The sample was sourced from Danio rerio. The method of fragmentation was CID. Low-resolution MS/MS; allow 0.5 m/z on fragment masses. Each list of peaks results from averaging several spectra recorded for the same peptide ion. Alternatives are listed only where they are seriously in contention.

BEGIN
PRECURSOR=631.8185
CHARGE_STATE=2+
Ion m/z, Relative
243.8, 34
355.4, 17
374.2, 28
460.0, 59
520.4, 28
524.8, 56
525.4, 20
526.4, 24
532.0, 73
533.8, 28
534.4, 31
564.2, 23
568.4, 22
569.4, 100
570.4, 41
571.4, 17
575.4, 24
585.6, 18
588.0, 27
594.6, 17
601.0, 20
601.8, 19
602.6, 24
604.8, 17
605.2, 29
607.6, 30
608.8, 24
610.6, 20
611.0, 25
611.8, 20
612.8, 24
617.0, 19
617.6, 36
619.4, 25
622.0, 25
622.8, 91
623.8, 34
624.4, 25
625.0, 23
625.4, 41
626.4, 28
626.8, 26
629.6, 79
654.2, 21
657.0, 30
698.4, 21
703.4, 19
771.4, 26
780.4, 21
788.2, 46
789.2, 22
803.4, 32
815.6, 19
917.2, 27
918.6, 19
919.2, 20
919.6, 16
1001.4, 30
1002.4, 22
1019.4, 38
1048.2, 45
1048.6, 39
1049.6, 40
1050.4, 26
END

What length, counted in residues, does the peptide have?
Residue count: 11.

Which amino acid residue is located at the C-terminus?
It is lysine (K).

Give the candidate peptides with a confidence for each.
ITMESLQSEPK
Confidence in the match: near certain

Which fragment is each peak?
y2	243.8
y4	460.0
y5	588.0
y7	788.2
y8	917.2
y9	1048.2
y9²⁺	524.8
b7	803.4
b9	1019.4
parent-H2O²⁺	622.8
y7 M+1	789.2

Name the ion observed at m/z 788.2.
m/z 788.2 is assigned as y7, that is, the last 7 residues (SLQSEPK), charge 1+.